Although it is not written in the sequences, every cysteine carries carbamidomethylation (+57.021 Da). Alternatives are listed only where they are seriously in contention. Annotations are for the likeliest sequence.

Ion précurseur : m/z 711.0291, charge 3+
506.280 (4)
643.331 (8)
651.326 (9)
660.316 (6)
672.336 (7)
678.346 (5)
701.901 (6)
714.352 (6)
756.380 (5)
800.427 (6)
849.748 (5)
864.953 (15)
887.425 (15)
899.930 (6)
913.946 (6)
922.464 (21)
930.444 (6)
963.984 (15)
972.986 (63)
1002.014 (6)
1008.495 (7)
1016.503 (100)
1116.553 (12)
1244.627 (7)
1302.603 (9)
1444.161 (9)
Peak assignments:
756.380 → y6
800.427 → y13^2+
864.953 → y14^2+
887.425 → y7
913.946 → y15-NH3^2+
922.464 → y15^2+
963.984 → y16-H2O^2+
972.986 → y16^2+
1016.503 → y17^2+
1116.553 → b10
1244.627 → b11
Best hit: VSTDESDRLLKMEETLHK (0.90)
Monoisotopic mass: 2130.0627 Da
Intensity explained: 73%
Backbone bonds with an ion: 8 of 17
Source protein: Chaperone protein ClpC1, chloroplastic (CLPC1, Q9FI56)
Taxon: Arabidopsis thaliana
Residues the ladder does not order: S6-L10, E13-K18

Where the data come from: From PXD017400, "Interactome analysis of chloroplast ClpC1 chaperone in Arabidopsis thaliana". Organism: Arabidopsis thaliana. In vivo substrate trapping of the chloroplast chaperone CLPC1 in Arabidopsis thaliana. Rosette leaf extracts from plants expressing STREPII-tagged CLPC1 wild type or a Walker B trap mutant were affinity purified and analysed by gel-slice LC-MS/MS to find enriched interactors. Strep-Tactin XT affinity purification, SDS-PAGE, 6 gel slices per lane, in-gel trypsin digestion, nanoLC C18 100 min gradient, Q Exactive data-dependent MS/MS. The sample: material: rosette leaf, StrepTactin affinity eluate. Digestion: trypsin. Spectra were acquired on Q Exactive.